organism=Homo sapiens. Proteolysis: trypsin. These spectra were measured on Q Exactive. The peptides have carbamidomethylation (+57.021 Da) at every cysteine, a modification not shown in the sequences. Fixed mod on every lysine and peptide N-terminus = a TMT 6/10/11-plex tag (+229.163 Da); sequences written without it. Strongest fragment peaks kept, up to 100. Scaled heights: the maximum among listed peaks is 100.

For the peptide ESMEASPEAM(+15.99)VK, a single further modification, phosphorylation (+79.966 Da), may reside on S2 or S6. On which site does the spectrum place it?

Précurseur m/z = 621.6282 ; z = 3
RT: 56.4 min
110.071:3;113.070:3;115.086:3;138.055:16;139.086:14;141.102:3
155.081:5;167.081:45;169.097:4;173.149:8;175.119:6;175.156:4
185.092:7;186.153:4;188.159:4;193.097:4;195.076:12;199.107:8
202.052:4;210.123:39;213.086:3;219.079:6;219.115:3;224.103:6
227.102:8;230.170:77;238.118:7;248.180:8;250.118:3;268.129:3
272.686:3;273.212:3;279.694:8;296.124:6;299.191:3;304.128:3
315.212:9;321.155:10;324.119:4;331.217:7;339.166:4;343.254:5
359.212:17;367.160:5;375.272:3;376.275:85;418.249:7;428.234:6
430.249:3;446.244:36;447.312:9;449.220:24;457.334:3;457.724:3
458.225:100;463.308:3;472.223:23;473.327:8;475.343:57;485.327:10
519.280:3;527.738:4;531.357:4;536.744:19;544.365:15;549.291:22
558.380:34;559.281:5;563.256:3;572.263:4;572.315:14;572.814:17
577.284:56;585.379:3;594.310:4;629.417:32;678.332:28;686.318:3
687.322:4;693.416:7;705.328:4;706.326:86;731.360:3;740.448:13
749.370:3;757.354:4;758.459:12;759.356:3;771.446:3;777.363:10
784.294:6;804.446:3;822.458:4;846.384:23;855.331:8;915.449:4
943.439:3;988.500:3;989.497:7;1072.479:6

The modification lies on S6, hence ESMEAS(+79.97)PEAM(+15.99)VK. Take b2 at 446.244, b3 at 577.284 and b4 at 706.326: this evidence fits S6 and not S2.

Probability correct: 0.99
Marked peaks:
ion	m/z
tag ion	230.170
a1	331.217
b1	359.212
y1	376.275
a2	418.249
b2-H2O	428.234
b2	446.244
y2-H2O	457.334
y2	475.343
a3	549.291
y3-CH4SO	558.380
b3	577.284
y4-CH4SO	629.417
a4	678.332
y4	693.416
b4	706.326
a5	749.370
y5-CH4SO	758.459
b5-H2O	759.356
b5	777.363
y5-H2O	804.446
y5	822.458
b6-H3PO4	846.384
b7-H3PO4	943.439
b8-H3PO4	1072.479